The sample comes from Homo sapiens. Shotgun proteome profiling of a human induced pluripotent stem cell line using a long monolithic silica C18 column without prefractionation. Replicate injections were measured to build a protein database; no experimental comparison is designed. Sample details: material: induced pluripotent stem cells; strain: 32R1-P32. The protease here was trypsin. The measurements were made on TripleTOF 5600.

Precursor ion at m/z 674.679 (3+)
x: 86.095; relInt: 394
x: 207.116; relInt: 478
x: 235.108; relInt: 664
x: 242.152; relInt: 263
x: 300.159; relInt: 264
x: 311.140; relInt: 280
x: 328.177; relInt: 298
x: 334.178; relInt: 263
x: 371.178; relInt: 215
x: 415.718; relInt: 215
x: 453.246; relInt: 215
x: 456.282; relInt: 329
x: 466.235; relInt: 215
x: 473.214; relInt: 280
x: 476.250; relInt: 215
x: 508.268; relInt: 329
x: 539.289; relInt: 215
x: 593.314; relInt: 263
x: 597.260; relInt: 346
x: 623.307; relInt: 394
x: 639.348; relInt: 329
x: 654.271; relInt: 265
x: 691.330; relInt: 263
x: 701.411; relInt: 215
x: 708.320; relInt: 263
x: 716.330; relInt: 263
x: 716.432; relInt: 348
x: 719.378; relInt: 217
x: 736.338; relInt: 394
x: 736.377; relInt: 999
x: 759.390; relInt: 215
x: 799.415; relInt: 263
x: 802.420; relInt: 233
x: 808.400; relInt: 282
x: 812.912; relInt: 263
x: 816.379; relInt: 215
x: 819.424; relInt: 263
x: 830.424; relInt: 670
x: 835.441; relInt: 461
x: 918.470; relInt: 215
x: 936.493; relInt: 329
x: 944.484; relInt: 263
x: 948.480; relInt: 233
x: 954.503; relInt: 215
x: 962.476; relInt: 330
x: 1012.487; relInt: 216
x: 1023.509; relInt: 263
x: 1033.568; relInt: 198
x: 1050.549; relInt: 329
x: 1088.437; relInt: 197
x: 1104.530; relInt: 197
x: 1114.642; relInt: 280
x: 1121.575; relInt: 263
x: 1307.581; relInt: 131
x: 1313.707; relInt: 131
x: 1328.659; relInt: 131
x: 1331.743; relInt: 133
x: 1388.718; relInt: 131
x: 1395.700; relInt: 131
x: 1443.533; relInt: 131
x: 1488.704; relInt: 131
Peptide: AYVATQGPLANTVIDFWR (99%)
Chemical formula: C94H140N24O26 | Backbone bonds with an ion: 10 of 17 | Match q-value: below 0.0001 | From protein: Tyrosine-protein phosphatase non-receptor type 12 (PTPN12, Q05209) | Location: 102-119 | Measured neutral mass: 2021.015 Da | Order taken from the database: A1-Y2, A4-Q6, P8-L9, I14-D15, F16-R18
Marked peaks: [(508.27, "y3"), (736.38, "y5"), (835.44, "y6"), (936.49, "y7"), (1050.55, "y8"), (1121.58, "y9"), (1388.72, "y12"), (235.11, "b2"), (334.18, "b3"), (691.33, "b7"), (918.47, "y7-18"), (1104.53, "y9-17"), (1313.71, "y11-18"), (954.50, "b10-18"), (207.12, "a2"), (86.10, "imm(L/I)")]